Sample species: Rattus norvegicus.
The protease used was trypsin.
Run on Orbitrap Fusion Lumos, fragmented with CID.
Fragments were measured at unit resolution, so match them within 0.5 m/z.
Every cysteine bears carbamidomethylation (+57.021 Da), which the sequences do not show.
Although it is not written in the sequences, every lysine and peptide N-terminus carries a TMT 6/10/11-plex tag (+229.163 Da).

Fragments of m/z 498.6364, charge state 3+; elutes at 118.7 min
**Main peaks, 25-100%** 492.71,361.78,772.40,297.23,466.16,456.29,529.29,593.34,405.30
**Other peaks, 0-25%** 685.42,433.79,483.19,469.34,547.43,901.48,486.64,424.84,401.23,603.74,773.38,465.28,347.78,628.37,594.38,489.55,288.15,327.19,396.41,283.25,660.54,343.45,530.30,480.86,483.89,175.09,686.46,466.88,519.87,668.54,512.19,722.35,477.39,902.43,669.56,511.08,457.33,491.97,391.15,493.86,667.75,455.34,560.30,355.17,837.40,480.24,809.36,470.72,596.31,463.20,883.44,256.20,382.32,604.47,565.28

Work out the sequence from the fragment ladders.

A neutral mass of 1492.887 Da follows from the precursor at m/z 498.6364 with charge 3+.

From a start of water plus a proton (19.018), the y ions read from the C-terminal end:
y1 175.09: +156.07 = R
y2 288.15: +113.06 = L/I
y3 401.23: +113.08 = L/I
y4 529.29: +128.06 = Q
y5 628.37: +99.08 = V
y6 685.42: +57.05 = G
y7 772.40: +86.98 = S
y8 901.48: +129.08 = E
From the final y ion to the full peptide (MH+): 592.41 = unidentified residues

b series, N-terminal residue first, counted from a proton (1.007):
b2 456.29: +455.28 = perhaps E + P, or L/I + L/I, after taking off the terminal +229.16 (order unknown)
b3 593.34: +137.05 = H
b4 722.35: +129.01 = E
b5 809.36: +87.01 = S

Putting the steps together: <gap 455.28>HESGVQLLR. This is not a full sequence. L stands for leucine or isoleucine, which have the same mass.

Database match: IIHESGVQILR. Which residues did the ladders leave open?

455.28 Da is (+229.16)-II, whose residues add up to 455.331.
Calculated mass 1492.893 Da; observed 1492.887 Da.

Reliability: almost certain
Matched peaks: {"492.71": "prec-H2O+++", "361.78": "b4++", "772.40": "y7", "297.23": "b3++", "456.29": "b2", "529.29": "y4", "593.34": "b3", "405.30": "b5++", "685.42": "y6", "433.79": "b6++", "483.19": "b7++", "547.43": "b8++", "901.48": "y8", "424.84": "b6-H2O++", "401.23": "y3", "773.38": "y7 iso1", "628.37": "y5", "594.38": "b3 iso1", "288.15": "y2", "660.54": "b10++", "530.30": "y4 iso1", "175.09": "y1", "686.46": "y6 iso1", "519.87": "y9++", "722.35": "b4", "902.43": "y8 iso1", "457.33": "b2 iso1", "809.36": "b5"}